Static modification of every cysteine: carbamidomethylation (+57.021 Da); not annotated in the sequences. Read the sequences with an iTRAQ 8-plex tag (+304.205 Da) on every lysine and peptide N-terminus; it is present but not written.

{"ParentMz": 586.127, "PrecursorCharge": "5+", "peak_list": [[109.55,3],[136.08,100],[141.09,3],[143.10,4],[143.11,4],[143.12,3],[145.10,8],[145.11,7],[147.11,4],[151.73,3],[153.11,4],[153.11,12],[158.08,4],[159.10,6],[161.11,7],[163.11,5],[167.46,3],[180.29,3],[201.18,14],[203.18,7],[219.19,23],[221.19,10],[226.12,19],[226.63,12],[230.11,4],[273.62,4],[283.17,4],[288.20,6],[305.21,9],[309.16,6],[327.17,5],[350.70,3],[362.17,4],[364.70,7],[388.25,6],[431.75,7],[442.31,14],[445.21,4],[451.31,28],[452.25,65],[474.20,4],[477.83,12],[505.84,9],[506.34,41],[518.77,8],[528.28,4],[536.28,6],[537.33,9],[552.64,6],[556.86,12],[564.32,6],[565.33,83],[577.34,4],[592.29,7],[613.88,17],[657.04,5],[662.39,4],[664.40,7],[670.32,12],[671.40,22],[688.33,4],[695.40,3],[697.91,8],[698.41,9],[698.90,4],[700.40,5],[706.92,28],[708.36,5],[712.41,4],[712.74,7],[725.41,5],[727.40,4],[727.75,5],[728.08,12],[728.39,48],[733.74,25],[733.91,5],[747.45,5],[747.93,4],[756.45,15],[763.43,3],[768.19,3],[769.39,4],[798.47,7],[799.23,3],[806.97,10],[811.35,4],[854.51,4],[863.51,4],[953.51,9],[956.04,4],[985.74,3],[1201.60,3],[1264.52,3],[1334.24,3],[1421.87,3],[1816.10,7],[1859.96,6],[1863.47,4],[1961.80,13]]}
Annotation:
m/z 451.31: y1 +K
m/z 442.31: y2 2+ +K
m/z 477.83: y3 2+ +A
m/z 506.34: y4 2+ +G
m/z 556.86: y5 2+ +T
m/z 613.88: y6 2+ +N
m/z 671.40: y7 2+ +D
m/z 706.92: y8 2+ +A
m/z 756.45: y9 2+ +V
m/z 806.97: y10 2+ +T
m/z 863.51: y11 2+ +L
m/z 733.74: y15 3+
m/z 452.25: b1 +M(+15.99)
m/z 565.33: b2 +I
m/z 728.39: b3 +Y
m/z 953.51: b5 +PQ
m/z 1201.60: b7 +TM(+15.99)
m/z 662.39: y7-H2O 2+
m/z 697.91: y8-H2O 2+
m/z 698.41: y8-NH3 2+
m/z 747.45: y9-H2O 2+
m/z 747.93: y9-NH3 2+
m/z 798.47: y10-NH3 2+
m/z 854.51: y11-H2O 2+
m/z 664.40: b3-CH4SO
m/z 537.33: a2
m/z 700.40: a3
m/z 226.12: int(PQ)
m/z 230.11: int(QT)
m/z 309.16: int(PQT-H2O)
m/z 327.17: int(PQT)
m/z 362.17: int(TM(+15.99)L)
m/z 474.20: int(PQTM(+15.99))
m/z 688.33: int(PQTM(+15.99)LT)
m/z 136.08: Y immonium
m/z 305.21: whole tag
m/z 698.90: y8-NH3 2+ isotope
Match: M(+15.99)IYPQTM(+15.99)LTVADNTGAKK (0.98)
Molecular formula: C107[13C]21H216N31[15N]3O38S2 | Calculated mass: 2925.6072 Da | Intensity explained: 64% | Backbone bonds with an ion: 15 of 17 | Observed mass: 2925.599 Da | Stretches of unproven order: P4-Q5, T6-M7

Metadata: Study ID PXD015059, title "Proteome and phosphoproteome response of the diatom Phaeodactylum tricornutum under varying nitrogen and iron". Biological source: Phaeodactylum tricornutum. Recorded for this sample: material: cells; fraction: fraction 2. Instrument: LTQ Orbitrap Velos.